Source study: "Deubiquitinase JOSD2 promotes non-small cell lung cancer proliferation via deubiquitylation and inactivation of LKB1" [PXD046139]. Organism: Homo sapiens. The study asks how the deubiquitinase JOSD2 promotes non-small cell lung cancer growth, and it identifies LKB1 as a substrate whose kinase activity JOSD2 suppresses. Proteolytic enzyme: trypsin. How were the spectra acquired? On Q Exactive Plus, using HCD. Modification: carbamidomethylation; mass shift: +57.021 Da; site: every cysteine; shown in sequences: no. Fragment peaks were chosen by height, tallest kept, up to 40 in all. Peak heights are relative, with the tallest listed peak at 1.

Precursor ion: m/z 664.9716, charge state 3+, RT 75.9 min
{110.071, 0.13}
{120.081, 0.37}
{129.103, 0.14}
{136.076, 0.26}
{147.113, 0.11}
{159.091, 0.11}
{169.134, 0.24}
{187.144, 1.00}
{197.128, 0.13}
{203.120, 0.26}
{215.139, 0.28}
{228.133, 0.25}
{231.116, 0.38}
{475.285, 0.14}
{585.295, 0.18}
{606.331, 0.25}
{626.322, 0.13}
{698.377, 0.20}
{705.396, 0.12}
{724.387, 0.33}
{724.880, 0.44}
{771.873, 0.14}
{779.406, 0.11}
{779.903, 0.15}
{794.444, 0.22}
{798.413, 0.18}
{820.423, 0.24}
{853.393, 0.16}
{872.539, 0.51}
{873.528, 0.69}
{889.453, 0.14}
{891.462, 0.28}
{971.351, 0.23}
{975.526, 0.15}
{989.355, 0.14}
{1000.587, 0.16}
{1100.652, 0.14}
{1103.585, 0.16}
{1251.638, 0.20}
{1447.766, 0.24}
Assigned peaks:
y1-18 129.103
Imm-Y 136.076
y1 147.113
Imm-W 159.091
y4 475.285
y5 606.331
y6 705.396
y14^2 771.873
y7 820.423
y15^2 853.393
y8 891.462
b9-18 971.351
b9 989.355
Plausible peptides:
* EGTYDGSWALADVMSQLK plus a sodium ion in place of a proton (+21.982 Da), site not determined (good, 90%)
Organism: Homo sapiens